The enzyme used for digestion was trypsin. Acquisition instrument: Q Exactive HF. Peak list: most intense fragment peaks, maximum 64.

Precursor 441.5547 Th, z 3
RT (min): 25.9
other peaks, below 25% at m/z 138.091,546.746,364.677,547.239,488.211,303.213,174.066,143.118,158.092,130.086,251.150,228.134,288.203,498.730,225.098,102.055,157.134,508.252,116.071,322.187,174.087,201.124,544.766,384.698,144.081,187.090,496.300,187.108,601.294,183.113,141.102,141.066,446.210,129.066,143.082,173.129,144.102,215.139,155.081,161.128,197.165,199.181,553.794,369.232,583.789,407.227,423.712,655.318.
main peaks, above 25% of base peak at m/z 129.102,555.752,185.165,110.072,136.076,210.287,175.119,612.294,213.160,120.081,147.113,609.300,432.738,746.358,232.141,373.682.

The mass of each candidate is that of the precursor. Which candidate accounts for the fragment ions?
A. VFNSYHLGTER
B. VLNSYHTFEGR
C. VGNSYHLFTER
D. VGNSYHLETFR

B, namely VLNSYHTFEGR.

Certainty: near certain, 99%
Identified fragments:
mz,ion
102.055,Imm-E
110.072,Imm-H
120.081,Imm-F
136.076,Imm-Y
158.092,y1-NH3
175.119,y1
185.165,a2
213.160,b2
228.134,int(LN)
232.141,y2
364.677,y6-H2O++
373.682,y6++
446.210,y7-H2O++
498.730,y8++
508.252,y4
546.746,y9-H2O++
547.239,y9-NH3++
555.752,y9++
609.300,y5
612.294,y10++
746.358,y6